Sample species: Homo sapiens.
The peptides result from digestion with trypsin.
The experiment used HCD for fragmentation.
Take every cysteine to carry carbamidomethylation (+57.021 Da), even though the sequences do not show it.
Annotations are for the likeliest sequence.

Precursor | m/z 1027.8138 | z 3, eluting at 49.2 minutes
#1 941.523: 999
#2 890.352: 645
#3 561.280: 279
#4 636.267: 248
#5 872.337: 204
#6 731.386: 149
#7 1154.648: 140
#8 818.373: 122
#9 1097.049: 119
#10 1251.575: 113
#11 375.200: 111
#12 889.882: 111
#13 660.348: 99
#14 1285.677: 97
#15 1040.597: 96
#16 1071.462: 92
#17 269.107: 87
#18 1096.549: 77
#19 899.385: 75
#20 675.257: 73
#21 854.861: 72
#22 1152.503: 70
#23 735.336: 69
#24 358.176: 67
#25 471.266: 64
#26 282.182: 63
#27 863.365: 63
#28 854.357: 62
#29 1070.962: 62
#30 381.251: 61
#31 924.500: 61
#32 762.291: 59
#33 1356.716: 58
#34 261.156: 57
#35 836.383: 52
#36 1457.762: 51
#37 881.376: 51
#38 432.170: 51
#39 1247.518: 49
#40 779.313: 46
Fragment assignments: {"261.156": "y3 +GGK", "375.200": "y4 +N", "561.280": "y5 +W", "660.348": "y6 +V", "731.386": "y7 +A", "941.523": "y9 +PI", "471.266": "y9(2+)", "1040.597": "y10 +V", "1285.677": "y12 +MN", "1356.716": "y13 +A", "1457.762": "y14 +T", "1096.549": "y20(2+)", "269.107": "b2 +MH", "432.170": "b3 +Y", "675.257": "b5 +DQ", "762.291": "b6 +S", "890.352": "b7 +Q", "1247.518": "b10 +PPY", "863.365": "b14(2+)", "1070.962": "b18(2+)", "358.176": "y4-NH3", "924.500": "y9-NH3", "872.337": "b7-H2O", "854.357": "b14-H2O(2+)", "854.861": "b14-NH3(2+)", "889.882": "b15-H2O(2+)", "282.182": "PIA internal", "381.251": "VPIA internal", "636.267": "PPYYN[+0.9840] internal", "735.336": "PPYYN[+0.9840]V internal", "1071.462": "b18(2+) iso1", "1097.049": "y20(2+) iso1"}
Peptide: MHYDQSQPPYYN[+0.9840]VTAMNVPIAVWNGGK (99%)
Elemental formula: C139H201N35O41S2
Monoisotopic mass: 3080.4161 Da
Precursor error: +1.1 ppm
Matched intensity: 87%
Backbone bonds with an ion: 16 of 26
From protein: Gastric triacylglycerol lipase (LIPF, P07098)
Position in protein: 316-342
Measured neutral mass: 3080.420 Da
Order not shown by the fragments: M1-H2, D4-Q5, P8-Y10, Y11-V13, M16-N17, P19-I20, G25-K27